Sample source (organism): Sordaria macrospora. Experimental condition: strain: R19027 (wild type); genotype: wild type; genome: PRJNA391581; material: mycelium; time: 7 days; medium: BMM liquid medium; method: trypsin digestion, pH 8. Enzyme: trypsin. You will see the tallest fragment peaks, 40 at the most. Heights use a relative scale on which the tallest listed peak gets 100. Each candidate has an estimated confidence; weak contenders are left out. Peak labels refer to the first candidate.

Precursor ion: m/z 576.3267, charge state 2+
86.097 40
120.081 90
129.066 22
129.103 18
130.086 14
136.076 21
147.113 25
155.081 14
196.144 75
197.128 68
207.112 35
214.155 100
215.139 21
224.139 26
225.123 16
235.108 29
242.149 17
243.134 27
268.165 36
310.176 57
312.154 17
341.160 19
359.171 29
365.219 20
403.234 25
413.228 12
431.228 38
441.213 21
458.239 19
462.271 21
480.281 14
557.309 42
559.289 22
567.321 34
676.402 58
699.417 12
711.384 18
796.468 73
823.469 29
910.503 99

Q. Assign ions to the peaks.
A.
y1	147.113
y2	310.176
y4	480.281
y6	676.402
y7	823.469
y8	910.503
b2	242.149
y1-H2O	129.103
y1-NH3	130.086
y4-H2O	462.271
b2-H2O	224.139
b2-NH3	225.123
b3-NH3	312.154
b4-H2O	458.239
b5-H2O	557.309
b7-H2O	711.384
a2	214.155
prec-H2O²⁺	567.321
int(PG)	155.081
int(VP)	197.128
int(SF-CO)	207.112
int(SF)	235.108
int(PGL)	268.165
int(SFVP)	431.228
Imm-L/I	86.097
Imm-F	120.081
Imm-Y	136.076

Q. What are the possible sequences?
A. QISFVPGLYK
Posterior probability: 0.99

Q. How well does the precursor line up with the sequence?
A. We calculate m/z 576.3266, so the error is +0.2 ppm.